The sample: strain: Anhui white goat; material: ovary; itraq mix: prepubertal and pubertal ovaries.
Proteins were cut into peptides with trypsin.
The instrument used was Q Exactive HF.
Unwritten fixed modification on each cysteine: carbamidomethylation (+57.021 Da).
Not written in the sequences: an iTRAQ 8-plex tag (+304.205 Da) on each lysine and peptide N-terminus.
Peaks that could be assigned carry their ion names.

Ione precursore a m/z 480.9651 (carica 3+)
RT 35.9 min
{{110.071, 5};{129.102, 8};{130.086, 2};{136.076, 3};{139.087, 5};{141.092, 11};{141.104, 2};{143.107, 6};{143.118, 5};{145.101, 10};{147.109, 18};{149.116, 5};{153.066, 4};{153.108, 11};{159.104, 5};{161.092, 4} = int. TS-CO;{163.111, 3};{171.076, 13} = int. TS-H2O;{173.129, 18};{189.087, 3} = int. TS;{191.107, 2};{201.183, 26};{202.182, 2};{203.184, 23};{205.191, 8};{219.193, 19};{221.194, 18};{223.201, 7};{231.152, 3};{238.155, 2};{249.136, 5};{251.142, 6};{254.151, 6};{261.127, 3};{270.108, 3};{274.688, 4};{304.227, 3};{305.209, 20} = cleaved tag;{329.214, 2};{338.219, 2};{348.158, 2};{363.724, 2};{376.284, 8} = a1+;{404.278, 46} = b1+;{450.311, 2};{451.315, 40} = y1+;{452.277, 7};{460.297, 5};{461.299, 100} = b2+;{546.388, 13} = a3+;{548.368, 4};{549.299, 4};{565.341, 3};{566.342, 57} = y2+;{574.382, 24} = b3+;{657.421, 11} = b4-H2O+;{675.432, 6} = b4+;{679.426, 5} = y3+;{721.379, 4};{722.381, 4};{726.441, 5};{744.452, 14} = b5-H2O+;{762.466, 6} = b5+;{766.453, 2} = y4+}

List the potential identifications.
VGITSIN(deam)K, probability 0.99

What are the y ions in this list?
y1, y2, y3 and y4.